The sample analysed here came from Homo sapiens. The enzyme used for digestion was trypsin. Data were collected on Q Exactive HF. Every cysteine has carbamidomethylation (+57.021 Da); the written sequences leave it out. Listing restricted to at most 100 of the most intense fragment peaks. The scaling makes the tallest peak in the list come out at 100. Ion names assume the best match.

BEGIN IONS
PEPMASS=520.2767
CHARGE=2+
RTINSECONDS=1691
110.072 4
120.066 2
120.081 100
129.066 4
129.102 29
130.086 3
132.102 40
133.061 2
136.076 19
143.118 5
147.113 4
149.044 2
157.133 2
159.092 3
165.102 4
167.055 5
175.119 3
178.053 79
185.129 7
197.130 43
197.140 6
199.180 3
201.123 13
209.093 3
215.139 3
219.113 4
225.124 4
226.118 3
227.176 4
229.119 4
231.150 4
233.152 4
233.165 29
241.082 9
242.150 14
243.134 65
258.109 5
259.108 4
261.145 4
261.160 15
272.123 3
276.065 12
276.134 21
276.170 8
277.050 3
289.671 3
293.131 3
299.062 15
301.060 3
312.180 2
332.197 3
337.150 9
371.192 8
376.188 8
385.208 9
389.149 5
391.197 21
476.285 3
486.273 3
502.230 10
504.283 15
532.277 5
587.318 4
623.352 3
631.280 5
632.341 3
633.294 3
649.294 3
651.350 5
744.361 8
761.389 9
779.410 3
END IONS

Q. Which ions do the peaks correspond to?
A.
immonium F 120.08
y(1) 132.10
y(2)-H2O 243.13
y(2) 261.15
b(2) 276.17
y(3)-H2O 371.19
int(DIF) 376.19
b(3) 391.20
a(4) 476.29
b(4)-H2O 486.27
b(4) 504.28
a(5) 623.35
b(5) 651.35
b(6) 779.41

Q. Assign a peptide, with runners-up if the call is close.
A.
- FKDIFQEI [confident, 99%]